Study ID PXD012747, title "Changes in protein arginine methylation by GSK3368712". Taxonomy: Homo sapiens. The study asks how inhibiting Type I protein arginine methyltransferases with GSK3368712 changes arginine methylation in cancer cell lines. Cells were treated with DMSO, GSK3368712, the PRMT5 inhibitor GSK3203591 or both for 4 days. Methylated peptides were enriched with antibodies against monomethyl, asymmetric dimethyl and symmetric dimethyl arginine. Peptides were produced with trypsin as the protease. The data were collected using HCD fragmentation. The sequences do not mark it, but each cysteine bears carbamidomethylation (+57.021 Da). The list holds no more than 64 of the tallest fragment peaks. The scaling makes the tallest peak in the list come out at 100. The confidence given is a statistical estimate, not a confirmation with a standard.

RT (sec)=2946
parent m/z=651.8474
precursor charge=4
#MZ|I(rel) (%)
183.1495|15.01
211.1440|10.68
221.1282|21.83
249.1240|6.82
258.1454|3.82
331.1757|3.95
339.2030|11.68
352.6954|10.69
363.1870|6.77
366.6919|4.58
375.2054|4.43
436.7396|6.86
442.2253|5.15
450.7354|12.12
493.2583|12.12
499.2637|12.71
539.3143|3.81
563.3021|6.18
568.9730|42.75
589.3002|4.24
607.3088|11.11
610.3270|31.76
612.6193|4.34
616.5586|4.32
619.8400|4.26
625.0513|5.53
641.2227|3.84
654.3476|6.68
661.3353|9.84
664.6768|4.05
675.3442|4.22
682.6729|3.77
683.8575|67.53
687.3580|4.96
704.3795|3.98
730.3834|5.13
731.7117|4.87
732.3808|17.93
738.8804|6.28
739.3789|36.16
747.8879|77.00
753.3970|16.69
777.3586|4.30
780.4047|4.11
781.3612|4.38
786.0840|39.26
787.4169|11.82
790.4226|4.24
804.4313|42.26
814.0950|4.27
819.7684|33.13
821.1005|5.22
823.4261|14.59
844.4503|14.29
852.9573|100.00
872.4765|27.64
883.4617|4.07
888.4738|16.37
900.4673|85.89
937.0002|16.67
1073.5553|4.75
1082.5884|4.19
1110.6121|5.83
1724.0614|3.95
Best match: FTNQR[Methyl]APAPLQFGGLR[Methyl]GSAPFSEK (confidence 0.85) / something else (confidence 0.15)
PTMs: methylation on R5 and methylation on R16
Elemental formula: C118H182N34O33
Calculated mass: 2603.3609 Da
Explained intensity: 82%
Backbone bonds with an ion: 12 of 23
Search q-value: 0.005
Protein: Death-inducer obliterator 1 (DIDO1, Q9BTC0)
Protein positions: 1978-2001
Protein's organism: Homo sapiens
Measured neutral mass: 2603.360 Da
Order not shown by the fragments: N3-R5, G13-A19, P20-F21, S22-K24
Annotated peaks:
y16 2+: 852.9573
b8: 900.4673
y14 2+: 747.8879
y13 2+: 683.8575
y16 3+: 568.9730
y15 2+: 804.4313
y22 3+: 786.0840
y14-NH3 2+: 739.3789
y23 3+: 819.7684
y12 2+: 610.3270
a8: 872.4765
a2: 221.1282
b6: 732.3808
y18 2+: 937.0002
y17 2+: 888.4738
int(PL-CO): 183.1495
y16-NH3 2+: 844.4503
b9 2+: 499.2637
b8 2+: 450.7354
int(PLQ): 339.2030
y5: 607.3088
int(PL): 211.1440
b5: 661.3353
b2: 249.1240
y3: 363.1870
y14-H2O 2+: 738.8804
b10: 1110.6121
b8-NH3 2+: 442.2253
b6 2+: 366.6919
int(FGGL): 375.2054
b11 2+: 619.8400
y5-H2O: 589.3002
y13-NH3 2+: 675.3442
a6: 704.3795
b5 2+: 331.1757
y2-H2O: 258.1454